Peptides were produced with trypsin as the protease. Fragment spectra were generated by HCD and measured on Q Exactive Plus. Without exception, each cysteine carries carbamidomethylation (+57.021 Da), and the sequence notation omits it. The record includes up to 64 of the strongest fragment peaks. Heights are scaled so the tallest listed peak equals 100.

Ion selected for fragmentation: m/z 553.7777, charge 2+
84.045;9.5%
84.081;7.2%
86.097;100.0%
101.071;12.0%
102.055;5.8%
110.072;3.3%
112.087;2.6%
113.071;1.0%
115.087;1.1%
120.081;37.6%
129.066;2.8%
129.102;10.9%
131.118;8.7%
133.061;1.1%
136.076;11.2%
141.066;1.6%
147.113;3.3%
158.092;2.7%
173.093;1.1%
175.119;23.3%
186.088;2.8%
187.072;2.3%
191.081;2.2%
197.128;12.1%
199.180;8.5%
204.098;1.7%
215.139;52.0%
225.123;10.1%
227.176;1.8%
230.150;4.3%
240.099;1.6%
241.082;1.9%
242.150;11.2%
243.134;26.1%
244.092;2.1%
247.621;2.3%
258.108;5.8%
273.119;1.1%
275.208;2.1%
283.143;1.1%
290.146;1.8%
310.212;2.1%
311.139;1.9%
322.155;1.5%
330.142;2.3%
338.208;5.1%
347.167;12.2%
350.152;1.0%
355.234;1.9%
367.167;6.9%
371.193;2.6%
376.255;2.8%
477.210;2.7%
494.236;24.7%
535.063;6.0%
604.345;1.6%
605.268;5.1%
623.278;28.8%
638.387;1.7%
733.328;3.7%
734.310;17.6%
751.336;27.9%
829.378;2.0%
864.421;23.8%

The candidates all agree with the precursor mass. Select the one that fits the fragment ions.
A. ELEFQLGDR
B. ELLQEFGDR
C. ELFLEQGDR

Candidate B, ELLQEFGDR. b and y ions with a match: 5 for A, 9 for B and 5 for C.

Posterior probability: 99%
Labelled peaks:
- 84.045: E-H2O immonium
- 86.097: L/I immonium
- 101.071: Q immonium
- 102.055: a1
- 112.087: R-NH3 immonium
- 120.081: F immonium
- 158.092: y1-NH3
- 175.119: y1
- 199.180: int(LL-CO)
- 215.139: a2
- 225.123: b2-H2O
- 227.176: int(LL)
- 240.099: int(QE-H2O)
- 242.150: int(LQ)
- 243.134: b2
- 247.621: y4++
- 258.108: int(QE)
- 273.119: y2-NH3
- 290.146: y2
- 330.142: y3-NH3
- 338.208: b3-H2O
- 347.167: y3
- 355.234: int(LLQ)
- 367.167: y6-H2O++
- 371.193: int(LQE)
- 477.210: y4-NH3
- 494.236: y4
- 605.268: y5-H2O
- 623.278: y5
- 733.328: y6-H2O
- 734.310: y6-NH3
- 751.336: y6
- 864.421: y7